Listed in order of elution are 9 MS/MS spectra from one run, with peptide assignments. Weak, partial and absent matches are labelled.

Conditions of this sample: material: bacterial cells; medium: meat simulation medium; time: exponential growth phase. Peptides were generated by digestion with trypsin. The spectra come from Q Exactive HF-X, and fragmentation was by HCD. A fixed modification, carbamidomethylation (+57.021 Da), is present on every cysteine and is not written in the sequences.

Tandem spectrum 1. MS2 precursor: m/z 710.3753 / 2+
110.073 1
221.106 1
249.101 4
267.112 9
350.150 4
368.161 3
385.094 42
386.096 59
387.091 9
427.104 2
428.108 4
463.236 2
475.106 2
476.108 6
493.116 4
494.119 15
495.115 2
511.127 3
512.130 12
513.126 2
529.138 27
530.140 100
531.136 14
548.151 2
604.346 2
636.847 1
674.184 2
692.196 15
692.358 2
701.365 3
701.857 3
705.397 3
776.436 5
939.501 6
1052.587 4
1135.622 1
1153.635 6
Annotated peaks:
* 604.35 = y6
* 705.40 = y7
* 776.44 = y8
* 939.50 = y9
* 1052.59 = y10
* 1153.64 = y11
* 267.11 = b2
* 368.16 = b3
* 1135.62 = y11-H2O
* 636.85 = y12-H2O 2+
* 249.10 = b2-H2O
* 350.15 = b3-H2O
* 463.24 = b4-H2O
* 701.37 = p-H2O 2+
* 701.86 = p-NH3 2+
* 110.07 = imm H
What it could be:
* EHTLYATGTTGLR (probable)

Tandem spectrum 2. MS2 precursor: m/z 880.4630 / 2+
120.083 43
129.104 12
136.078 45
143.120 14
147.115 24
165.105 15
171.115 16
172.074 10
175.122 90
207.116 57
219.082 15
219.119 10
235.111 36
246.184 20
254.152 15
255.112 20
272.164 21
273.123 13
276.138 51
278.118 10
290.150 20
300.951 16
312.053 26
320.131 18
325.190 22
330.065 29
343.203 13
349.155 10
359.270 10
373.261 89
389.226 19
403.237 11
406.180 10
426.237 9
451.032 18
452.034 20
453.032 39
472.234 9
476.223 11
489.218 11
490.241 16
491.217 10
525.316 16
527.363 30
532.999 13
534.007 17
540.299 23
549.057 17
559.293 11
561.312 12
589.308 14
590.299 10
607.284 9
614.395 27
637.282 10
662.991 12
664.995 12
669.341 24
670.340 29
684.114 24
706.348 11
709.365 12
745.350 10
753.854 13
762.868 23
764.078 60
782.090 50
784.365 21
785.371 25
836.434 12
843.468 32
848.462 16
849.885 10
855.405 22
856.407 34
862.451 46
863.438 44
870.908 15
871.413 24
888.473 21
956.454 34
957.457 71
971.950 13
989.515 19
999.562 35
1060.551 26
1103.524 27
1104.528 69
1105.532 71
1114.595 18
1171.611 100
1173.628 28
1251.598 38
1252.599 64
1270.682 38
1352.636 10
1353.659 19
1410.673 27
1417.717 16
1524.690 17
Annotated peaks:
* 147.12 = y1
* 246.18 = y2
* 359.27 = y3
* 527.36 = y5
* 614.40 = y6
* 843.47 = y8
* 999.56 = y10
* 1114.60 = y11
* 1171.61 = y12
* 1270.68 = y13
* 1417.72 = y14
* 709.37 = y14 2+
* 171.12 = b2
* 272.16 = b3
* 343.20 = b4
* 490.24 = b5
* 589.31 = b6
* 129.10 = y1-H2O
* 254.15 = b3-H2O
* 325.19 = b4-H2O
* 426.24 = b5-CH4SO
* 472.23 = b5-H2O
* 143.12 = a2
* 561.31 = a6
* 848.46 = p-CH4SO 2+
What it could be:
* GITAM(ox)VGDGVNDSPALVK (confident)
Probable second peptide in the scan: AYNGTFFTADEHIDR, 2+, precursor 878.91. Ions: y1 175.12, b2 235.11, y2 290.15, b3 349.16, y3 403.24, b4 406.18, y4 540.30, y5 669.34, y6 784.37, y7 855.41, y8 956.45, y9 1103.52

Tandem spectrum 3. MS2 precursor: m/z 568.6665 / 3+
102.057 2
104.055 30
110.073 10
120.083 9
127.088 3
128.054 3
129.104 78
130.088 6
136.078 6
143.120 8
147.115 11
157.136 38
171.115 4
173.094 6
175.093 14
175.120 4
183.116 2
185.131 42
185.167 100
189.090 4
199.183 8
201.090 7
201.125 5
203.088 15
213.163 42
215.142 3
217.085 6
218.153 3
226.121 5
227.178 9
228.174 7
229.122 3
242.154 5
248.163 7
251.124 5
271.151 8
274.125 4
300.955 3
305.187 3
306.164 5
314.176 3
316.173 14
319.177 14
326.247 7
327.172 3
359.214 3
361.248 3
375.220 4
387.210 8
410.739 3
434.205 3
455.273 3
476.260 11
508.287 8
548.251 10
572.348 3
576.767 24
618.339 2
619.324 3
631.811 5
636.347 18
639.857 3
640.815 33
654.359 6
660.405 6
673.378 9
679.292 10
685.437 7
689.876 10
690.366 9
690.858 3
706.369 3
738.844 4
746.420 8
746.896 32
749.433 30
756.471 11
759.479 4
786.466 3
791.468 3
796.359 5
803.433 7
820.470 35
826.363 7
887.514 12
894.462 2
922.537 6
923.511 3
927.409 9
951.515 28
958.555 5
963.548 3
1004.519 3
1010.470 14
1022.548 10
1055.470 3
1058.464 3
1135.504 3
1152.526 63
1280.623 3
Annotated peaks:
* 147.12 = y1
* 218.15 = y2
* 673.38 = y7
* 786.47 = y8
* 654.36 = y15 2+
* 689.88 = y16 2+
* 746.42 = y17 2+
* 213.16 = b2
* 326.25 = b3
* 129.10 = y1-H2O
* 130.09 = y1-NH3
* 201.13 = y2-NH3
* 185.17 = a2
* 242.15 = internal IAG
* 104.06 = imm M
* 110.07 = imm H
What it could be:
* VIIAGAGGAAHLPGMVAAK (probable)
Probable second peptide in the scan: VILVKPQTFMNDSGR, 3+, precursor 568.98. Ions: y1 175.12, y3 319.18, y4 434.21, y5 548.25, y6 679.29, y7 826.36, y8 927.41, y9 1055.47, y10 1152.53, y11 1280.62

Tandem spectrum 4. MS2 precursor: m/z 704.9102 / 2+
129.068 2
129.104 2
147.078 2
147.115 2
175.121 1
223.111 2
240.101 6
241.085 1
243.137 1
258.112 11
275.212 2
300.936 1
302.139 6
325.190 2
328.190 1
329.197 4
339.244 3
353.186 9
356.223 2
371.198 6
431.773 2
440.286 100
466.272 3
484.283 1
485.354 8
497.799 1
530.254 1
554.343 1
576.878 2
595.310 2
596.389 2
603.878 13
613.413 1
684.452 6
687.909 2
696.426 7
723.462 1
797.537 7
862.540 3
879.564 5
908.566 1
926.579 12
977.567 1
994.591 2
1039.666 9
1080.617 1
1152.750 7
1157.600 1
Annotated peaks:
* 175.12 = y1
* 329.20 = y3
* 879.56 = y8
* 440.29 = y8 2+
* 994.59 = y9
* 497.80 = y9 2+
* 554.34 = y10 2+
* 603.88 = y11 2+
* 302.14 = b3
* 530.25 = b5
* 1080.62 = b10
* 862.54 = y8-NH3
* 431.77 = y8-NH3 2+
* 977.57 = y9-NH3
* 328.19 = internal DVL
What it could be:
* SDVLDPALLRPGR (confident)
Probable second peptide in the scan: EQLLELAQPLKK, 2+, precursor 705.43. Ions: y1 147.12, b2 258.11, y2 275.21, b3 371.20, b4 484.28, y4 485.35, y5 613.41, y6 684.45, y7 797.54, y8 926.58, y9 1039.67, y10 1152.75

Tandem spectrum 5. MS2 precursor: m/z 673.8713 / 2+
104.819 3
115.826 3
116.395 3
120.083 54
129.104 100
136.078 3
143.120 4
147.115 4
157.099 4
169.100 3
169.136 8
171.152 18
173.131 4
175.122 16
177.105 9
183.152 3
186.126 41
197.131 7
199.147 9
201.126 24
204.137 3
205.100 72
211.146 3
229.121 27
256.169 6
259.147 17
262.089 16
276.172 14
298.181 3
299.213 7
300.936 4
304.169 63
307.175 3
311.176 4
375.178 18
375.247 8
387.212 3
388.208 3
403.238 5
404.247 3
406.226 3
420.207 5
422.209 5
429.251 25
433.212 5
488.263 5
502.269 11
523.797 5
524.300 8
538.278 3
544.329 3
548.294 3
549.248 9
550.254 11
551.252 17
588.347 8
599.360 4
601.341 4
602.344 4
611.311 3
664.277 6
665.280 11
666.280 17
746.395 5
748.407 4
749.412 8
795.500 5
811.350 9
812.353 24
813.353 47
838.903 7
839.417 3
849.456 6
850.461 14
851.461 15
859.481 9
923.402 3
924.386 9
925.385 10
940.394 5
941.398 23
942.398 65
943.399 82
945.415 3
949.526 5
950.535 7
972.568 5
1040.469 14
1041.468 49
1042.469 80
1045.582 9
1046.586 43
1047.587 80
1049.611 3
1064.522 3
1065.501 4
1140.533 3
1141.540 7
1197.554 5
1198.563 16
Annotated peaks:
* 147.12 = y1
* 204.14 = y2
* 429.25 = y5
* 599.36 = y7
* 746.40 = y8
* 859.48 = y9
* 972.57 = y10
* 262.09 = b2
* 375.18 = b3
* 488.26 = b4
* 601.34 = b5
* 129.10 = y1-H2O
* 186.13 = y2-H2O
* 311.18 = b3-CH4SO
What it could be:
* M(ox)NLILM(ox)GLPGAGK (probable)

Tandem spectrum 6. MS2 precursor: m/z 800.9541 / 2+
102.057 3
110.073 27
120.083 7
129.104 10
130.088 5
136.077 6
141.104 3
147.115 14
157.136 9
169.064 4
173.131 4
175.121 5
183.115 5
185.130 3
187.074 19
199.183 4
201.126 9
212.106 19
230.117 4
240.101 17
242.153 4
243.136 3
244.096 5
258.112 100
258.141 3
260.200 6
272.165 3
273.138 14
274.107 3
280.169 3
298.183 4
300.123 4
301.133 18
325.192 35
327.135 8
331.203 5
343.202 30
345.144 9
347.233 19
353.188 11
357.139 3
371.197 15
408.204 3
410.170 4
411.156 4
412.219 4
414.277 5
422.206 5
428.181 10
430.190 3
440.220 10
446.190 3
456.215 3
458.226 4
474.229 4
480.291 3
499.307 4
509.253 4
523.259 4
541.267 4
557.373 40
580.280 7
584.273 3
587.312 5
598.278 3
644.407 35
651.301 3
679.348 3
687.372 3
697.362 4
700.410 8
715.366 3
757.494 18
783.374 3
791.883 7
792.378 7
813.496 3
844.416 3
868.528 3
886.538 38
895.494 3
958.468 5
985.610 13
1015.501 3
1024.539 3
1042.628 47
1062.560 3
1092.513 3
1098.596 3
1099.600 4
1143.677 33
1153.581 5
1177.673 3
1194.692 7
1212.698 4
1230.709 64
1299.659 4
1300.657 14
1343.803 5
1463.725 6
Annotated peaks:
* 147.12 = y1
* 260.20 = y2
* 347.23 = y3
* 557.37 = y5
* 644.41 = y6
* 757.49 = y7
* 886.54 = y8
* 985.61 = y9
* 1042.63 = y10
* 1143.68 = y11
* 1230.71 = y12
* 1343.80 = y13
* 187.07 = b2
* 258.11 = b3
* 371.20 = b4
* 458.23 = b5
* 715.37 = b8
* 844.42 = b9
* 129.10 = y1-H2O
* 130.09 = y1-NH3
* 868.53 = y8-H2O
* 1212.70 = y12-H2O
* 169.06 = b2-H2O
* 240.10 = b3-H2O
* 353.19 = b4-H2O
* 440.22 = b5-H2O
* 541.27 = b6-H2O
* 697.36 = b8-H2O
* 102.06 = a1
* 230.12 = a3
* 343.20 = a4
* 687.37 = a8
* 157.14 = internal AI-CO
* 173.13 = internal IS-CO
* 183.12 = internal IS-H2O
* 185.13 = internal AI
* 201.13 = internal IS
* 242.15 = internal GAI
* 243.14 = internal EI
* 272.17 = internal AIS
* 280.17 = internal ISP-H2O
* 298.18 = internal ISP
What it could be:
* EGAISTGVEISPISIK (confident)

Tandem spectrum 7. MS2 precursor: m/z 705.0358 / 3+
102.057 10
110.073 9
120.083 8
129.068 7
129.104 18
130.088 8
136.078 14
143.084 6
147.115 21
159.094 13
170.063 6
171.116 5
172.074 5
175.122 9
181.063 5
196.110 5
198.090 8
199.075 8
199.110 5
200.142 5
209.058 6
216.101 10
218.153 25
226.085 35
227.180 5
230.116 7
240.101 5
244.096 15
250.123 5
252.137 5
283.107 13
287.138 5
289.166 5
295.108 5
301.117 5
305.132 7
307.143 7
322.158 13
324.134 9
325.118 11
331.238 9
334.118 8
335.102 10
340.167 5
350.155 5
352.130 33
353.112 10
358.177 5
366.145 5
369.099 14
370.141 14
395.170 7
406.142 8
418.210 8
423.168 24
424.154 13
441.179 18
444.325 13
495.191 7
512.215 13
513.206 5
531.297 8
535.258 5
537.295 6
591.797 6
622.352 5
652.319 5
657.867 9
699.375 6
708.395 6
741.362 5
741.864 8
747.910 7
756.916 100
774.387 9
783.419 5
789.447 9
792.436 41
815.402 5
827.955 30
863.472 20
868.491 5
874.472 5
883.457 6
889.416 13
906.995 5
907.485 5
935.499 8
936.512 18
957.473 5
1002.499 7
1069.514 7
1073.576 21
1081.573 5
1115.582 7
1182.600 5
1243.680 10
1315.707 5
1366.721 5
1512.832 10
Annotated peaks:
* 147.12 = y1
* 218.15 = y2
* 331.24 = y3
* 444.33 = y4
* 789.45 = y7
* 936.51 = y8
* 1073.58 = y9
* 537.30 = y9 2+
* 1243.68 = y11
* 622.35 = y11 2+
* 657.87 = y12 2+
* 708.40 = y13 2+
* 1512.83 = y14
* 756.92 = y14 2+
* 792.44 = y15 2+
* 827.96 = y16 2+
* 863.47 = y17 2+
* 907.00 = y18 2+
* 935.50 = y19 2+
* 244.10 = b2
* 301.12 = b3
* 129.10 = y1-H2O
* 130.09 = y1-NH3
* 200.14 = y2-H2O
* 699.38 = y13-H2O 2+
* 747.91 = y14-H2O 2+
* 783.42 = y15-H2O 2+
* 226.09 = b2-H2O
* 283.11 = b3-H2O
* 370.14 = b4-H2O
* 441.18 = b5-H2O
* 512.22 = b6-H2O
* 513.21 = b6-NH3
* 102.06 = a1
* 216.10 = a2
* 129.07 = internal AG
* 143.08 = internal AA
* 171.12 = internal GL
* 172.07 = internal NG
* 199.11 = internal PT
* 227.18 = internal LL
* 230.12 = internal SAA
* 287.14 = internal GSAA
* 110.07 = imm H
* 120.08 = imm F
What it could be:
* ENGSAAAPTAGLHFTEDLLAK (confident)

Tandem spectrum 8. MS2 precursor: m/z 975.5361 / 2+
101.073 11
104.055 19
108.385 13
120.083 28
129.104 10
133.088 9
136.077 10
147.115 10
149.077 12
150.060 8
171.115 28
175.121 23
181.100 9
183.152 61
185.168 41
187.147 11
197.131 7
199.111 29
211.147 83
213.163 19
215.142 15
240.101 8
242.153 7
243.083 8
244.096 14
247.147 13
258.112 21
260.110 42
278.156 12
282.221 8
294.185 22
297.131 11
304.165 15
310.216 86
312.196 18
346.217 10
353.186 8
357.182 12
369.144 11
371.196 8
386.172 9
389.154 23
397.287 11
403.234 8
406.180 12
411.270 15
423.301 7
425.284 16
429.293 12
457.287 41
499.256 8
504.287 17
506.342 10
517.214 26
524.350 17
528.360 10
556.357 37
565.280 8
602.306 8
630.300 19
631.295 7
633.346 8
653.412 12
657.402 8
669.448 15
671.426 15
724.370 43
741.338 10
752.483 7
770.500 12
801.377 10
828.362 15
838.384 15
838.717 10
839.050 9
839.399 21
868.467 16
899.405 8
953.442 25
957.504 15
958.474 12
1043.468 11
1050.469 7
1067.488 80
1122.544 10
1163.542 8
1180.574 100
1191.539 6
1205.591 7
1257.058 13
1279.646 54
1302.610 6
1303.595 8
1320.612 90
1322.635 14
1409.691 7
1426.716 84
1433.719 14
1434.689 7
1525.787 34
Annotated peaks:
* 175.12 = y1
* 304.17 = y2
* 403.23 = y3
* 504.29 = y4
* 724.37 = y6
* 839.40 = y7
* 953.44 = y8
* 1067.49 = y9
* 1180.57 = y10
* 1279.65 = y11
* 1426.72 = y12
* 1525.79 = y13
* 868.47 = y15 2+
* 215.14 = b2
* 312.20 = b3
* 425.28 = b4
* 524.35 = b5
* 671.43 = b6
* 770.50 = b7
* 1050.47 = y9-NH3
* 1163.54 = y10-NH3
* 1409.69 = y12-NH3
* 197.13 = b2-H2O
* 294.19 = b3-H2O
* 506.34 = b5-H2O
* 653.41 = b6-H2O
* 752.48 = b7-H2O
* 187.15 = a2
* 397.29 = a4
* 310.22 = internal PIV
* 346.22 = internal VFV
* 457.29 = internal PIVF
* 556.36 = internal PIVFV
* 120.08 = imm F
* 136.08 = imm Y
What it could be:
* LTPIVFVINNDGYTVER (confident)

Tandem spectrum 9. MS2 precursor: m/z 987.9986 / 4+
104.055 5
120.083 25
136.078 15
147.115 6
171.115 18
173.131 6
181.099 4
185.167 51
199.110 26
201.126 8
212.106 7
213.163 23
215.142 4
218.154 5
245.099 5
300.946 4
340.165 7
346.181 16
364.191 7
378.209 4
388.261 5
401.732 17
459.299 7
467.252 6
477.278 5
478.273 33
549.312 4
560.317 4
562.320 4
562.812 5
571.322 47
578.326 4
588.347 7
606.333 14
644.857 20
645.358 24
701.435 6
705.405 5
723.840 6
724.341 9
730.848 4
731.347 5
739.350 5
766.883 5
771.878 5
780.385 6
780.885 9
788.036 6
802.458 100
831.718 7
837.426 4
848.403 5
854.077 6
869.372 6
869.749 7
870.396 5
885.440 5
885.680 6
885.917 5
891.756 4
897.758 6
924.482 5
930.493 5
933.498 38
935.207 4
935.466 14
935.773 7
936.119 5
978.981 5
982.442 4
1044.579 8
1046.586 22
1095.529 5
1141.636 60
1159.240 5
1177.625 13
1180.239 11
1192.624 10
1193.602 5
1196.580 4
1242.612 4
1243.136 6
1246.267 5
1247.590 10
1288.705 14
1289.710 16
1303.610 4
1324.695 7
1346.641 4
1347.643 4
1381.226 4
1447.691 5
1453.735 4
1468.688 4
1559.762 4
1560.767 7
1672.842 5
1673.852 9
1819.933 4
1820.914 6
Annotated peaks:
* 147.12 = y1
* 478.27 = y4
* 549.31 = y5
* 606.33 = y6
* 705.41 = y7
* 802.46 = y8
* 401.73 = y8 2+
* 933.50 = y9
* 467.25 = y9 2+
* 1046.59 = y10
* 1177.63 = y11
* 1324.70 = y12
* 1453.74 = y13
* 1180.24 = y32 3+
* 1246.27 = y34 3+
* 213.16 = b2
* 364.19 = y3-NH3
* 1346.64 = y25-NH3 2+
* 185.17 = a2
* 171.12 = internal PT-CO
* 181.10 = internal PT-H2O
* 199.11 = internal PT
* 104.06 = imm M
* 120.08 = imm F
What it could be:
* VLPTPMM(ox)NIINGGSHADNKVDFQEFMIMPVGAPSFK (possible)
* VLPTPM(ox)MNIINGGSHADNKVDFQEFMIMPVGAPSFK (possible)
Probable second peptide in the scan: VTYLTPNEHEFDLLFPNQTLEAGLAK, 3+, precursor 987.52. Ions: b2 201.13, y2 218.15, y4 388.26, y5 459.30, b4 477.28, b5 578.33, y6 588.35, y10 1044.58, y11 1141.64, y12 1288.71, b13 1559.76, b14 1672.84